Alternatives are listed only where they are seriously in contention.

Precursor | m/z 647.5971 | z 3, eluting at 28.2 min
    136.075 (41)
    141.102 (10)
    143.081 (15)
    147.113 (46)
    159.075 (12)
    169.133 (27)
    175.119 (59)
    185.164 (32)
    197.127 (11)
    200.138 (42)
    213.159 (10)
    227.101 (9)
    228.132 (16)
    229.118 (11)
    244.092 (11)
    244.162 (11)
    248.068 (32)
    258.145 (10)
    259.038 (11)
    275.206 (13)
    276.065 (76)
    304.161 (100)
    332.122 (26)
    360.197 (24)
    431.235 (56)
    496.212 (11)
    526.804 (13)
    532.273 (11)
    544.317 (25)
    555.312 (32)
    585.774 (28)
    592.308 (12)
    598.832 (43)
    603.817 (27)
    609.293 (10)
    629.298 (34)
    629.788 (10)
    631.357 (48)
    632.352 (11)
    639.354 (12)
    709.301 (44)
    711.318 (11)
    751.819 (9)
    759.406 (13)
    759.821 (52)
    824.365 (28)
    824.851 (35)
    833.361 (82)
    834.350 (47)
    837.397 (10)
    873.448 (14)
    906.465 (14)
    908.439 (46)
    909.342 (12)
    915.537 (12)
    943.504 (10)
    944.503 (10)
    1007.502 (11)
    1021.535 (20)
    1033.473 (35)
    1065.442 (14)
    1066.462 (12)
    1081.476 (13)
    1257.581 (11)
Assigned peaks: y1 (175.119); y3 (360.197); y4 (431.235); y5 (544.317); y6 (631.357); y7 (759.406); y8 (873.448); y9 (1033.473); y10^2+ (585.774); y11 (1257.581); y11^2+ (629.298); y12^2+ (709.301); y13^2+ (759.821); y14^2+ (833.361); b2 (276.065); y14-H2O^2+ (824.365); y14-NH3^2+ (824.851); a2 (248.068)
Sequence: DC[Carbamidomethyl]FTC[Carbamidomethyl]SHC[Carbamidomethyl]NQSLAGQR (99%)
Modifications: carbamidomethylation on C2, carbamidomethylation on C5 and carbamidomethylation on C8; Chemical formula: C75H117N27O28S3; Intensity explained: 43%; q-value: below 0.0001; Measured neutral mass: 1939.769 Da; Order not shown by the fragments: D1-C2, G14-Q15

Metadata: The sample is from Nasonia vitripennis. Proteolysis was carried out with trypsin. Tandem mass spectra were obtained on Q Exactive HF.